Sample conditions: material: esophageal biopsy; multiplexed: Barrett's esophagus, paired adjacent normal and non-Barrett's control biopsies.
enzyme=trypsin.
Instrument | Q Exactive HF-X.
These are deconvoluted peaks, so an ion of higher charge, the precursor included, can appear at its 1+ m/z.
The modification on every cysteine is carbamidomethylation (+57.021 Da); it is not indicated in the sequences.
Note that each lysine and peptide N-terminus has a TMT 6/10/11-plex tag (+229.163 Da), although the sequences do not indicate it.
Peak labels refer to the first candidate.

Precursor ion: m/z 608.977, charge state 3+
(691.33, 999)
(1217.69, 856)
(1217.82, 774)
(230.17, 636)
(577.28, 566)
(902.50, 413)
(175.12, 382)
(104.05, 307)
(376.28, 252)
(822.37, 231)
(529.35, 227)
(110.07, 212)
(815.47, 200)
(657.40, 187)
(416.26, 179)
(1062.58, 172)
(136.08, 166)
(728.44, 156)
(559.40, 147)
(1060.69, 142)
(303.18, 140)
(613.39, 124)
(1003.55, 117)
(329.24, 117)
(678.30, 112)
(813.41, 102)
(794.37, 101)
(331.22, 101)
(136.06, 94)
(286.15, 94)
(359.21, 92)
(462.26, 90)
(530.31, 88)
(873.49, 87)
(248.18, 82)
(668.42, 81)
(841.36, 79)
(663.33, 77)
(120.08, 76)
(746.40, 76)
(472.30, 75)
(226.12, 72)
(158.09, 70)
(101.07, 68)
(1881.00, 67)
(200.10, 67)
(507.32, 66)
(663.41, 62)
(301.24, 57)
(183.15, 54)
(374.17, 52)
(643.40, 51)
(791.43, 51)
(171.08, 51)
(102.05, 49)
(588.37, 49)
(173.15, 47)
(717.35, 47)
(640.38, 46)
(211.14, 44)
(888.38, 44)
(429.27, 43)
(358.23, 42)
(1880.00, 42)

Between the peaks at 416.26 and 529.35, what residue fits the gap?
They sit 113.09 apart, and that matches leucine or isoleucine (L/I) (residue mass 113.08).

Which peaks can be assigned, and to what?
175.12 -> y1 +R | 303.18 -> y2 +Q | 416.26 -> y3 +I | 529.35 -> y4 +I | 657.40 -> y5 +Q | 728.44 -> y6 +A | 815.47 -> y7 +S | 902.50 -> y8 +S | 1003.55 -> y9 +T | 331.22 -> b1 +T | 462.26 -> b2 +M | 577.28 -> b3 +D | 691.33 -> b4 +N | 822.37 -> b5 +M | 158.09 -> y1-NH3 | 286.15 -> y2-NH3 | 640.38 -> y5-NH3 | 663.33 -> a4 | 794.37 -> a5 | 200.10 -> internal AQ | 374.17 -> internal SSAQ | 101.07 -> Imm-Q | 104.05 -> Imm-M | 230.17 -> intact tag

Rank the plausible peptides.
* TMDNMTSSAQIIQR [firm]

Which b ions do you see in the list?
b1, b2, b3, b4 and b5.